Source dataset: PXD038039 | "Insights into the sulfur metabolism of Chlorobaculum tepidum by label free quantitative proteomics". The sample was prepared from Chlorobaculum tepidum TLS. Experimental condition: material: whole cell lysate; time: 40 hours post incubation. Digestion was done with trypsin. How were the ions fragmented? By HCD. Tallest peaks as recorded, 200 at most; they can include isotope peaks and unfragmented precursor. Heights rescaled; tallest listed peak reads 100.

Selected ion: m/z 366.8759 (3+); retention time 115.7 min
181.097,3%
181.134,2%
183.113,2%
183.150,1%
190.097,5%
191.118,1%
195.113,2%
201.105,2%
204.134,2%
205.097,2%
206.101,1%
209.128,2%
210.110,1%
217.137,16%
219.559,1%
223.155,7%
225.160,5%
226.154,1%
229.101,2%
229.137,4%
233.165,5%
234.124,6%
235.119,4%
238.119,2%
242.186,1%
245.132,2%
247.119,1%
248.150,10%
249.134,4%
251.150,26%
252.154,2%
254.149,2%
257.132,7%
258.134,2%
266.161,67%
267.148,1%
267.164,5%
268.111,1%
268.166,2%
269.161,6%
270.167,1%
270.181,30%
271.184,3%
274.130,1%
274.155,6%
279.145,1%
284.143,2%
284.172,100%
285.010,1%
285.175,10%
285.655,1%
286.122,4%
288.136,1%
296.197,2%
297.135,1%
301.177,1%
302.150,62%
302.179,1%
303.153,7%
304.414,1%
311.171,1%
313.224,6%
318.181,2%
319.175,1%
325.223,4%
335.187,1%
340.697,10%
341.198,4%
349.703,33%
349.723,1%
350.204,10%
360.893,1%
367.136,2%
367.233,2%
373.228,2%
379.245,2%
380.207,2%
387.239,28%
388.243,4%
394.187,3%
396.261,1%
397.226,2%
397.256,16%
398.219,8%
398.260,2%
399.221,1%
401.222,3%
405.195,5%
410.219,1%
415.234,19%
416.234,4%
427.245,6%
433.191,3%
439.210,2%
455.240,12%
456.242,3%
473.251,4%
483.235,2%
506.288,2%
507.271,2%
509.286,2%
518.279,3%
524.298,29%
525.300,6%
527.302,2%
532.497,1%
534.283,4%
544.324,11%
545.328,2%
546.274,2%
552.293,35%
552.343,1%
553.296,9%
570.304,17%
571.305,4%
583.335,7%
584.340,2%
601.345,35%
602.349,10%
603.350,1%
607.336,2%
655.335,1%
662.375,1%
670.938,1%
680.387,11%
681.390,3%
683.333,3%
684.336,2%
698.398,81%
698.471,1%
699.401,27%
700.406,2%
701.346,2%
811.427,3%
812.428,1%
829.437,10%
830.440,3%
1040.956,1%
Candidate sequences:
- VGIMPGFIHK (very strong, 99%)
Modifications: none
Bonds covered: 6 of 9
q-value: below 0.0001
Neutral mass: 1097.606 Da
Stretches of unproven order: V1-I3, H9-K10
Fragment matches:
- 242.19: a3
- 266.16: y2-H2O
- 267.15: y2-NH3
- 267.16: y2-H2O+i
- 268.17: y2-H2O+2i
- 270.18: b3
- 271.18: b3+i
- 284.17: y2
- 285.18: y2+i
- 286.12: internal MPG
- 301.18: y5²⁺
- 302.15: internal PGF
- 303.15: internal PGF+i
- 318.18: internal GFI
- 349.70: y6²⁺
- 350.20: y6²⁺+i
- 373.23: a4
- 379.25: y3-H2O
- 397.26: y3
- 398.22: internal FIH
- 398.26: y3+i
- 399.22: internal FIH+i
- 401.22: b4
- 415.23: internal PGFI
- 416.23: internal PGFI+i
- 433.19: internal MPGF
- 455.24: internal GFIH
- 456.24: internal GFIH+i
- 527.30: y4-NH3
- 544.32: y4
- 545.33: y4+i
- 552.29: internal PGFIH
- 553.30: internal PGFIH+i
- 601.35: y5
- 602.35: y5+i
- 603.35: y5+2i
- 698.40: y6
- 699.40: y6+i
- 700.41: y6+2i
- 829.44: y7
- 830.44: y7+i